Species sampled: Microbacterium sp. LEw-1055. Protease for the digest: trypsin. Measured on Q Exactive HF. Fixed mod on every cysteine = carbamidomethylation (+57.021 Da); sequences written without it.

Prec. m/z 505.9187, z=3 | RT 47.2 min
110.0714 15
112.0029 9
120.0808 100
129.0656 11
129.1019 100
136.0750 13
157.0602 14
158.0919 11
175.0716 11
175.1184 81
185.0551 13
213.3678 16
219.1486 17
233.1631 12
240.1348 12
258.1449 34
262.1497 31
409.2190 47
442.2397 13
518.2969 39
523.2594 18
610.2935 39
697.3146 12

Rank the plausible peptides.
KEFIVDSSSNFSR
How sure: 99%

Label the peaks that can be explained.
immonium F (120.0808), int SS-H2O (157.0602), y1-NH3+ (158.0919), int SS (175.0716), y1+ (175.1184), b2-H2O+ (240.1348), b2+ (258.1449), y2+ (262.1497), y3+ (409.2190), b4+ (518.2969), y4+ (523.2594), y5+ (610.2935)

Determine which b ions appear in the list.
b2 and b4.

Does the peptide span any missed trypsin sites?
Cleavage was missed after K1, for a total of 1.